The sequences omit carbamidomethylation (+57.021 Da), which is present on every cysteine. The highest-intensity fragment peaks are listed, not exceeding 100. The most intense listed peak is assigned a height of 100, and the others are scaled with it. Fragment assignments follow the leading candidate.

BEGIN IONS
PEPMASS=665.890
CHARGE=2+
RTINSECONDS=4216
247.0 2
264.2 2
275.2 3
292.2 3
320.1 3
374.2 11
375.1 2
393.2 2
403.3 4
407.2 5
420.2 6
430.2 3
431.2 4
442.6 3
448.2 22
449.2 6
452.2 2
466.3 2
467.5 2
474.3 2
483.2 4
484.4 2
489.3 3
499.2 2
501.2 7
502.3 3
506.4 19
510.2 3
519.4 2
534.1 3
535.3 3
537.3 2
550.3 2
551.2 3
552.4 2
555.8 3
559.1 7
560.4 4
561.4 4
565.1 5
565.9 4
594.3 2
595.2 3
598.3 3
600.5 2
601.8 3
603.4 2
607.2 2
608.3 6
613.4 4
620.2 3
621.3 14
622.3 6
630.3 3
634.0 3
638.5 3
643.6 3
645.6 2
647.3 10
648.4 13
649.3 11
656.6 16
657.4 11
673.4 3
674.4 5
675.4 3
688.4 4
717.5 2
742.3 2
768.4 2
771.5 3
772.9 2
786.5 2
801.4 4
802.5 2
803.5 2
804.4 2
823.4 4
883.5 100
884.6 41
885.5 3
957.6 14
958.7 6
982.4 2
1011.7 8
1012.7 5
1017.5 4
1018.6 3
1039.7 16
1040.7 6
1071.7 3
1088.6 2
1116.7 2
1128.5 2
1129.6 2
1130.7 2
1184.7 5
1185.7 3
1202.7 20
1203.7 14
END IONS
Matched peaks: a2 264.2 | b2-NH3 275.2 | b2 292.2 | y4 374.2 | y4 isotope 375.1 | a4 420.2 | b4-H2O 430.2 | b4-NH3 431.2 | b4 448.2 | b4 isotope 449.2 | y5 489.3 | y6 560.4 | y7 673.4 | b7 771.5 | y9 883.5 | y9 isotope 884.6 | b9 957.6 | b9 isotope 958.7 | y11 1039.7 | y11 isotope 1040.7 | b11 1071.7 | y12 1202.7 | y12 isotope 1203.7
Top candidate: KYGVPIIADGGIK
Conf.: 99%
PTMs: none
Monoisotopic mass: 1329.7656 Da
Intensity explained: 49%
Cleavages seen: 8 of 12
Protein: Inosine-5'-monophosphate dehydrogenase (guaB, A0A7V9ZA86)
Organism: Thermaerobacillus caldiproteolyticus
Precursor neutral mass: 1329.765 Da
Stretches of unproven order: G3-V4, P5-I6, I12-K13

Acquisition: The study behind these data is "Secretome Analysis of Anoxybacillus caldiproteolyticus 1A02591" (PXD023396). Species: Thermaerobacillus caldiproteolyticus. The sample: strain: 1A02591; material: culture supernatant (secretome); medium: casein medium (0.3% casein, 0.2% yeast extract, artificial seawater, pH 7.5); time: 12 h growth at 55°C; extract: TCA/acetone precipitated proteins, trypsin digest; genome: JAEILW000000000. The sample was digested using trypsin. Fragmentation by CID; spectra measured on LTQ Orbitrap Elite. Expect fragment mass errors of up to 0.5 m/z.